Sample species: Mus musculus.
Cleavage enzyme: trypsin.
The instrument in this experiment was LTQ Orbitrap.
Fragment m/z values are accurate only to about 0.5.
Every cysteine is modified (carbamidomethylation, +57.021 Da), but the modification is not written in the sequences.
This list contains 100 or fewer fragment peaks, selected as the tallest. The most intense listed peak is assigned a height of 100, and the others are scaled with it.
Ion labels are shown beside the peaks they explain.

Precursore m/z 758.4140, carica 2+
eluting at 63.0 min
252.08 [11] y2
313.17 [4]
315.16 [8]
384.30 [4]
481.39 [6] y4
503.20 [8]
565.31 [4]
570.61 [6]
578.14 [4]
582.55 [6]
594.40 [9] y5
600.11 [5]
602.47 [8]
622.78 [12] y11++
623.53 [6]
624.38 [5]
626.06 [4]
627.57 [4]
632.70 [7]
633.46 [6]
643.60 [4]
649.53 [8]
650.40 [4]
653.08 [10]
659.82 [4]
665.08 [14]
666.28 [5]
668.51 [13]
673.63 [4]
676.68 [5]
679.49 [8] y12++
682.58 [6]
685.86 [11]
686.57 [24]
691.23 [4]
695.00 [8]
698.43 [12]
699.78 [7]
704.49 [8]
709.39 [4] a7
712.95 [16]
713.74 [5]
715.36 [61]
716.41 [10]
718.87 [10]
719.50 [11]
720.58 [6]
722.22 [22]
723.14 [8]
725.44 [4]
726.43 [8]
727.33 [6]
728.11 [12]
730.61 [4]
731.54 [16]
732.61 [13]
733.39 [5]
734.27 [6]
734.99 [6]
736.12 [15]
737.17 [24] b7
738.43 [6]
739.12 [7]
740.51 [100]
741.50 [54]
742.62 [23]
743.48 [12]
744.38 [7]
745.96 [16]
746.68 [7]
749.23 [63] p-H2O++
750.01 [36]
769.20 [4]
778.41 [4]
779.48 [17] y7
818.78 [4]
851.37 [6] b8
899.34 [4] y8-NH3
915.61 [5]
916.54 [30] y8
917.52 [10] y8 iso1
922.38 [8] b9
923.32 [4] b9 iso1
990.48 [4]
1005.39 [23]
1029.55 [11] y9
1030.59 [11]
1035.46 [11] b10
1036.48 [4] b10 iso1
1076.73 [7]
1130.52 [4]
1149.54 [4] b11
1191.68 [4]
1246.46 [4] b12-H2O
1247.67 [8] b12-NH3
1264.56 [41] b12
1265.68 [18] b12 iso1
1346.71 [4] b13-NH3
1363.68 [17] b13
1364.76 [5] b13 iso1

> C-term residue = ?
Lysine (K).

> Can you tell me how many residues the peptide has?
Number of residues: 14.

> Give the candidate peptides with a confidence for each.
* TGLSQLHNALNDVK(+6) (confidence 99%)

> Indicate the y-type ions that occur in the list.
y2, y4, y5, y7, y8, y9, y11 and y12.